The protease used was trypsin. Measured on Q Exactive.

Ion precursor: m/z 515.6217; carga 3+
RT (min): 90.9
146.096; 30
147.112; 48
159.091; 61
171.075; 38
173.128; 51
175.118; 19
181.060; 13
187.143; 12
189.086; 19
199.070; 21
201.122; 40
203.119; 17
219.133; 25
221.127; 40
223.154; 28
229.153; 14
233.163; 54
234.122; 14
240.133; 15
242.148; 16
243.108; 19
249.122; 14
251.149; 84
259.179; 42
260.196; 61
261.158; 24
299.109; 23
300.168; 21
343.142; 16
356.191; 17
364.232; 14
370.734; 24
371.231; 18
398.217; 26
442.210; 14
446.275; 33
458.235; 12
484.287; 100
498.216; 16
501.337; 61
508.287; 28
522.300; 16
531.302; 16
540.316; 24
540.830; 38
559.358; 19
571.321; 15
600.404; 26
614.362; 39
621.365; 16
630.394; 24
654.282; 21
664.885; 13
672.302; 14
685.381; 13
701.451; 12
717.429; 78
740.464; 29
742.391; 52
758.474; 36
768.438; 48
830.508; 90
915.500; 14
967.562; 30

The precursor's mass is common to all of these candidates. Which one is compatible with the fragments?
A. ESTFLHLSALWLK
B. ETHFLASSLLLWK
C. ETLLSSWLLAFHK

Chosen: A (ESTFLHLSALWLK). Matching the b and y ions to the spectrum gives 13 for A, 3 for B and 1 for C.

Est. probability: 99%
Annotation: 147.11 [y(1)], 159.09 [imm(W)], 189.09 [a(2)], 199.07 [b(2)-18], 260.20 [y(2)], 364.23 [internal-LHL], 398.22 [internal-FLH], 446.28 [y(3)], 458.24 [b(8)^2], 484.29 [y(8)^2], 540.83 [y(9)^2], 559.36 [y(4)], 614.36 [y(10)^2], 630.39 [y(5)], 664.89 [y(11)^2], 717.43 [y(6)], 830.51 [y(7)], 967.56 [y(8)]